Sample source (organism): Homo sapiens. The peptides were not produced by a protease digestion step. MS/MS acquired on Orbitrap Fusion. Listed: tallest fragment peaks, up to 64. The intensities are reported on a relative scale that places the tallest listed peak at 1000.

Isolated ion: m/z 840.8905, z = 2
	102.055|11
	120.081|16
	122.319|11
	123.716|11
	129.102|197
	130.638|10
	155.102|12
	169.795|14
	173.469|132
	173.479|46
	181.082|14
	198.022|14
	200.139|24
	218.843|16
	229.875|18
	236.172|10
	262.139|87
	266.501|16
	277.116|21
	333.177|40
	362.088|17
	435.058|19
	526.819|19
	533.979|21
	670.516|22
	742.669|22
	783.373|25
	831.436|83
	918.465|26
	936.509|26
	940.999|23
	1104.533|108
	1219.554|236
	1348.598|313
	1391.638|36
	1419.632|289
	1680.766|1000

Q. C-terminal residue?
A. D (aspartate).

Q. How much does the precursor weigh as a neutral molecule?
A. The expression (m/z − 1.00728) × 2 evaluates to 1679.766 Da.

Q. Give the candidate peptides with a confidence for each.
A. FEIERGVSADDEAKD
ID confidence: 99%
Lower-ranked matches: none close

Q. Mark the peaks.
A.
ion	m/z
Imm-E	102.055
Imm-F	120.081
internal-AK	200.139
y2	262.139
b2	277.116
y3	333.177
b7	831.436
b8	918.465
b10	1104.533
b11	1219.554
b12	1348.598
a13	1391.638
b13	1419.632
precursor	1680.766

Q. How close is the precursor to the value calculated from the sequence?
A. The error is +1.5 ppm, given a calculated m/z of 840.8892.

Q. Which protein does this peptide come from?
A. Nephronectin (NPNT, Q6UXI9), residues 399 to 413.

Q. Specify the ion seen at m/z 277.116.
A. m/z 277.116 is b2: the first 2 residues (FE), charge 1+.

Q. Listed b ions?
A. b2, b7, b8, b10, b11, b12 and b13.